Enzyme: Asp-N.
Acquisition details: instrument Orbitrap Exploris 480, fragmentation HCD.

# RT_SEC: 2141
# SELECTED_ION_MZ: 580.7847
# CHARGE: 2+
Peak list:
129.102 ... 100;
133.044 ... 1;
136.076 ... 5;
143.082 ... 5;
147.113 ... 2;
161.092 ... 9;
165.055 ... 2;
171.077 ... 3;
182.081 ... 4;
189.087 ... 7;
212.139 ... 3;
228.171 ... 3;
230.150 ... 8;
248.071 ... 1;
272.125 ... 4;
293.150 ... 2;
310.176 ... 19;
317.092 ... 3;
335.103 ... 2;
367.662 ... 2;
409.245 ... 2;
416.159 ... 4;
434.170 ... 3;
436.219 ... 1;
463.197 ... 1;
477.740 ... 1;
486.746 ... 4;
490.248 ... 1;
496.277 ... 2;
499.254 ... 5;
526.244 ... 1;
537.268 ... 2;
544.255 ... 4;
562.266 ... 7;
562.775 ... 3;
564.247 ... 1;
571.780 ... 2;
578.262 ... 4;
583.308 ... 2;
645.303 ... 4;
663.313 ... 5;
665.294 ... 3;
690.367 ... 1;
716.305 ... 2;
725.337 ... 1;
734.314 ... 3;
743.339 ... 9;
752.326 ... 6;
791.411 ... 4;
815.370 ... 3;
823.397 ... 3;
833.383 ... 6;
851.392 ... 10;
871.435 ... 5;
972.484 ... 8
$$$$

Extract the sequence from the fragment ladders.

Taking the precursor at m/z 580.7847 with its charge of 2+, we get a neutral mass of 1159.555 Da.

Beginning at water plus a proton (19.018), read the y ions from the C-terminus:
y1 182.081: +163.063 = Y
y2 310.176: +128.095 = K
y3 409.245: +99.069 = V
y4 496.277: +87.032 = S
y5 583.308: +87.031 = S
y6 743.339: +160.031 = C(+57.02)
y7 871.435: +128.096 = K
y8 972.484: +101.049 = T
Gap from the last y ion to MH+: 188.08 = a mass that would fit G + M, or S + T

Stepping through the b ions from the N-terminus, beginning from a proton (1.007):
b2 189.087: +188.080 = a mass that would fit G + M, or S + T
b 578.262: +389.175 = a gap, left open
b 665.294: +87.032 = S
b 752.326: +87.032 = S
b 851.392: +99.066 = V
Last b -> MH+ - H2O (whole peptide): 291.16 = a mass that would fit K + Y

These steps get as far as [gap 188.080]TKC[Carbamidomethyl]SSVKY, leaving the gaps open.

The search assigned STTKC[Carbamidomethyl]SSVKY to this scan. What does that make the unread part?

188.080: ST, 188.080 by calculation
Its calculated mass is 1159.554 Da, and the precursor gives 1159.555.

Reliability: 0.99
What each peak is:
y1: 182.08
y2: 310.18
y3: 409.25
y4: 496.28
y5: 583.31
y6: 743.34
y7: 871.44
y7 2+: 436.22
y8: 972.48
y8 2+: 486.75
y9 2+: 537.27
b2: 189.09
b5: 578.26
b6: 665.29
b7: 752.33
b8: 851.39
b9 2+: 490.25
y2-NH3: 293.15
y8-H2O 2+: 477.74
b2-H2O: 171.08
b3-H2O: 272.13
b7-H2O: 734.31
b7-H2O 2+: 367.66
b8-H2O: 833.38
a2: 161.09
a8: 823.40
precursor-H2O 2+: 571.78
internal-TK-H2O: 212.14
internal-VK: 228.17
internal-TK: 230.15
internal-C[Carbamidomethyl]S: 248.07
internal-C[Carbamidomethyl]SS-H2O: 317.09
internal-C[Carbamidomethyl]SS: 335.10
internal-C[Carbamidomethyl]SSV: 434.17
internal-KC[Carbamidomethyl]SS: 463.20
immonium C(cam): 133.04
immonium Y: 136.08